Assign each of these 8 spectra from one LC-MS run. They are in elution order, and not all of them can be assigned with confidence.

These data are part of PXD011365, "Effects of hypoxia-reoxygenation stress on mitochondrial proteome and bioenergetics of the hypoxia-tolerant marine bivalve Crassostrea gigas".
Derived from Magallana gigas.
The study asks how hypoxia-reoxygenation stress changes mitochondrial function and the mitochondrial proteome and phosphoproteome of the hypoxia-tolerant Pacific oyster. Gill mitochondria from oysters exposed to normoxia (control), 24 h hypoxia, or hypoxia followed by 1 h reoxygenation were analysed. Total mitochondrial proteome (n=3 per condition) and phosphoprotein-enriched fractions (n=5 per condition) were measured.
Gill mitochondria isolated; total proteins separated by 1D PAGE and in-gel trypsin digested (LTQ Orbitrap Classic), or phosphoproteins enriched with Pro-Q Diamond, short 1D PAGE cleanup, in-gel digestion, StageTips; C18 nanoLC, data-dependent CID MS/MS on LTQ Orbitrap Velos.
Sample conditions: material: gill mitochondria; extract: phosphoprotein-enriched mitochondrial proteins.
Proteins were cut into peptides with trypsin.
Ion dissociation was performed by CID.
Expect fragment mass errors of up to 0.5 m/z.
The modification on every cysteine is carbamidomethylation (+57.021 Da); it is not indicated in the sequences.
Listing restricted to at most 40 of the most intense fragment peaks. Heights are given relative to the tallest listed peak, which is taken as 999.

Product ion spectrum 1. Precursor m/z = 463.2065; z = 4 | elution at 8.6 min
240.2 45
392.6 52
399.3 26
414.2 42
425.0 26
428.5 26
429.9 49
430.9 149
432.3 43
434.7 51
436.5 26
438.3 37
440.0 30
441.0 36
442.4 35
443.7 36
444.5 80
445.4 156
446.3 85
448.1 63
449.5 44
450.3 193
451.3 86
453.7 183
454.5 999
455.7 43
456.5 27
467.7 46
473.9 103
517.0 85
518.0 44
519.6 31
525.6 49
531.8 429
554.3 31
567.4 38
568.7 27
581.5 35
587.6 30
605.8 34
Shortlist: not identified

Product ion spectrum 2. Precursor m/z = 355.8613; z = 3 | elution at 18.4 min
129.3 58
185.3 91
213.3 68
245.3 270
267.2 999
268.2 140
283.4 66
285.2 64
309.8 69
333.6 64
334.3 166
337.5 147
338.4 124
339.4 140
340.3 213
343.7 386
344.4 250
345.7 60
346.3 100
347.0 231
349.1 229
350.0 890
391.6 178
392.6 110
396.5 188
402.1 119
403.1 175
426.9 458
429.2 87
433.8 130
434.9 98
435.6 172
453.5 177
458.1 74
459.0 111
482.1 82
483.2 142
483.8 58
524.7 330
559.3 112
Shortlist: no confident match

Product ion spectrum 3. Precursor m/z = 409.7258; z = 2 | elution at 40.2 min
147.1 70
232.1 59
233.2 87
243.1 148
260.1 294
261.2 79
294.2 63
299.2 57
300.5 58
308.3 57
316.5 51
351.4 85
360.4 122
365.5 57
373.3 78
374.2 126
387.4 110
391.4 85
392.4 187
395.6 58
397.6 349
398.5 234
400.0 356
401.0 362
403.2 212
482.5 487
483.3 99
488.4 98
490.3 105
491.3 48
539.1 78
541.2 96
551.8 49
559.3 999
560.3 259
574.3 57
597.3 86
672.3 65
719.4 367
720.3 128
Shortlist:
#1 VCADLIK (probable)
PTMs: only the fixed ones
Elemental formula: C35H63N9O11S
Bond coverage: 5 of 6
Stretches of unproven order: none
Fragment assignments:
147.1 70 y1
232.1 59 a2
233.2 87 ?
243.1 148 y2-NH3 or b2-NH3
260.1 294 b2 or y2
261.2 79 ?
294.2 63 ?
299.2 57 ?
300.5 58 ?
308.3 57 ?
316.5 51 ?
351.4 85 y6-H2O^2+
360.4 122 y6^2+
365.5 57 ?
373.3 78 y3
374.2 126 ?
387.4 110 ?
391.4 85 ?
392.4 187 ?
395.6 58 ?
397.6 349 ?
398.5 234 ?
400.0 356 ?
401.0 362 precursor-H2O^2+
403.2 212 ?
482.5 487 ?
483.3 99 ?
488.4 98 y4
490.3 105 ?
491.3 48 ?
539.1 78 ?
541.2 96 b5-H2O
551.8 49 ?
559.3 999 y5
560.3 259 y5 isotope
574.3 57 ?
597.3 86 ?
672.3 65 b6
719.4 367 y6
720.3 128 y6 isotope

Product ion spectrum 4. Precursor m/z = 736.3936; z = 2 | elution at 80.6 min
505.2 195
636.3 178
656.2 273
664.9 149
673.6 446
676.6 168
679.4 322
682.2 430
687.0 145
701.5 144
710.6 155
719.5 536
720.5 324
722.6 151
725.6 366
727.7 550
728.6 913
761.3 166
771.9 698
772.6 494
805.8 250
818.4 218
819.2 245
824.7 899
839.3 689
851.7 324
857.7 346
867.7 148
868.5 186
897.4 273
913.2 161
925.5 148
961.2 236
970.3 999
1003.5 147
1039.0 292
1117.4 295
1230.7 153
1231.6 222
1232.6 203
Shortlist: unknown

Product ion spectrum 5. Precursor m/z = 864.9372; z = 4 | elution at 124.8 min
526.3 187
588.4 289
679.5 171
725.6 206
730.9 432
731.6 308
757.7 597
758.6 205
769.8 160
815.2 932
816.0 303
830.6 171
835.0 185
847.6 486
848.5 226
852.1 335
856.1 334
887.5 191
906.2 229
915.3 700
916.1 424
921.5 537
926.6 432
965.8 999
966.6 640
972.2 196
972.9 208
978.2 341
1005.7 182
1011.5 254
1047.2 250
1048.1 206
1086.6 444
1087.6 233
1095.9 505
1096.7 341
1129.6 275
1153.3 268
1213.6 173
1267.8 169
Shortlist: not identified

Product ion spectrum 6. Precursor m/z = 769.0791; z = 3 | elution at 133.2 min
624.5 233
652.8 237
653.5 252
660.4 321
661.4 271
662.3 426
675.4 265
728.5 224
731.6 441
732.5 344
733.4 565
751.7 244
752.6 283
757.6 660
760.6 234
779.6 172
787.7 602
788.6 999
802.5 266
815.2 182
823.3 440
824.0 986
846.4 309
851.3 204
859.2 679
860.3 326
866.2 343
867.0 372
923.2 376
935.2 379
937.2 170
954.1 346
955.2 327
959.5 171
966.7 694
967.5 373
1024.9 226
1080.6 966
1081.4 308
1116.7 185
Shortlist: not identified

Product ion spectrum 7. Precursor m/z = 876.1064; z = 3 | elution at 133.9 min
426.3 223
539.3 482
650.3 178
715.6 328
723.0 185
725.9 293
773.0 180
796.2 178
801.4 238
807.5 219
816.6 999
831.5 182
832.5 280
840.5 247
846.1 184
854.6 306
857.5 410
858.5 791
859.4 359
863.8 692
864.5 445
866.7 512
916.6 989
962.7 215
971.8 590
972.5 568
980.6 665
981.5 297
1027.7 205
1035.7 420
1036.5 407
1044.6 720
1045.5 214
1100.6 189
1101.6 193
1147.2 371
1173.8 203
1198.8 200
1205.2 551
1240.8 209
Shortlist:
#1 (-17.03)-QISNLQQSISDAEQRGENALKDAK (probable)
PTMs: cyclisation to pyroglutamate on the N-terminus
Elemental formula: C108H180N34O42
Bond coverage: 11 of 23
Stretches of unproven order: Q1-I2, S3-N4, S8-I9, A12-Q14, R15-D22
Fragment assignments:
426.3 223 b4
539.3 482 b5
650.3 178 b6-NH3
715.6 328 y13^2+
723.0 185 ?
725.9 293 ?
773.0 180 y14^2+
796.2 178 ?
801.4 238 y22^3+
807.5 219 y15-H2O^2+
816.6 999 y15^2+
831.5 182 ?
832.5 280 b15-H2O^2+
840.5 247 ?
846.1 184 ?
854.6 306 ?
857.5 410 ?
858.5 791 ?
859.4 359 ?
863.8 692 ?
864.5 445 ?
866.7 512 ?
916.6 989 y17^2+
962.7 215 ?
971.8 590 ?
972.5 568 ?
980.6 665 y18^2+
981.5 297 ?
1027.7 205 ?
1035.7 420 ?
1036.5 407 ?
1044.6 720 y19^2+
1045.5 214 ?
1100.6 189 ?
1101.6 193 y10
1147.2 371 ?
1173.8 203 ?
1198.8 200 ?
1205.2 551 b22^2+
1240.8 209 b23^2+

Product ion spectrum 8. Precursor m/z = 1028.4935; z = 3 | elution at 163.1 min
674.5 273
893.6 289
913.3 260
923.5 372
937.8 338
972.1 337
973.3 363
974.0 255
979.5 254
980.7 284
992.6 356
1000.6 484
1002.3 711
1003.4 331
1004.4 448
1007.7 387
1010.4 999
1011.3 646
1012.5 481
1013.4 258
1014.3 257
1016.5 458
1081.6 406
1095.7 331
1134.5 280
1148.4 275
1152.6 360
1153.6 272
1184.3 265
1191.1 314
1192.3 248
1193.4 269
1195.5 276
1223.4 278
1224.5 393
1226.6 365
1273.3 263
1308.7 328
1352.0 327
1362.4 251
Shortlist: unidentified